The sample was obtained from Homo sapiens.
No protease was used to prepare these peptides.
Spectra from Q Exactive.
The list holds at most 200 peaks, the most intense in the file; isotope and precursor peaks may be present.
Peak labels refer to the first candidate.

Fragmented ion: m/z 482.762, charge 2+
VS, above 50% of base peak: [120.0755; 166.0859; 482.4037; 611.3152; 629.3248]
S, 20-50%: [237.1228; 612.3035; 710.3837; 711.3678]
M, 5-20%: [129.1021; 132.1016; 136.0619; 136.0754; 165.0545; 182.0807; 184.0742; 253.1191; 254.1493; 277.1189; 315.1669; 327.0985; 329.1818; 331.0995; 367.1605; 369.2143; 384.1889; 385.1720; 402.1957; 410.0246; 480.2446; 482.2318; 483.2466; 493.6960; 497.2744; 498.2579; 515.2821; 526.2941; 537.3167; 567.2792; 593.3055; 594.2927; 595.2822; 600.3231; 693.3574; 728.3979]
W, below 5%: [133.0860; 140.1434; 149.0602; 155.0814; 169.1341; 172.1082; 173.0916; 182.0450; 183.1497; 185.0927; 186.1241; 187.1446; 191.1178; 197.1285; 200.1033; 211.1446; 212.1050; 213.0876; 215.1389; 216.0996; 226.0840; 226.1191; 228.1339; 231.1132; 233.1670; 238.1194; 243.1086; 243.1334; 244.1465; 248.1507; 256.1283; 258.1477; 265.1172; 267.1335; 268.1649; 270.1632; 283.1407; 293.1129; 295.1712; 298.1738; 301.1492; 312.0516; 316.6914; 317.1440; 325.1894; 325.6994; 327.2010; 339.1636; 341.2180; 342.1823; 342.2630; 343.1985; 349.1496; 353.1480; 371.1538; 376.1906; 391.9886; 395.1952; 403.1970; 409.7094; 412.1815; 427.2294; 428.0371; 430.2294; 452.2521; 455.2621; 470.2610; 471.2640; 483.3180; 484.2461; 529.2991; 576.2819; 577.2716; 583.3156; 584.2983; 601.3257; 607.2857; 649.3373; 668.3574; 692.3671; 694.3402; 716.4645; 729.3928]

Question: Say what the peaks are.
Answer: 166.0859 -> y1 +F, 237.1228 -> y2 +A, 200.1033 -> b2 +QA, 301.1492 -> b3 +T, 402.1957 -> b4 +T, 515.2821 -> b5 +L, 629.3248 -> b6 +N, 728.3979 -> b7 +V, 283.1407 -> b3-H2O, 384.1889 -> b4-H2O, 385.1720 -> b4-NH3, 497.2744 -> b5-H2O, 498.2579 -> b5-NH3, 611.3152 -> b6-H2O, 612.3035 -> b6-NH3, 710.3837 -> b7-H2O, 711.3678 -> b7-NH3, 172.1082 -> a2, 601.3257 -> a6, 155.0814 -> int. AT-H2O, 173.0916 -> int. AT, 187.1446 -> int. TL-CO, 197.1285 -> int. TL-H2O, 215.1389 -> int. TL, 228.1339 -> int. LN, 327.2010 -> int. LNV, 329.1818 -> int. TLN, 430.2294 -> int. TTLN, 403.1970 -> b4 13C

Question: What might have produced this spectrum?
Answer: QATTLNVAF, confident

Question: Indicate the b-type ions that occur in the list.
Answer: b2, b3, b4, b5, b6 and b7.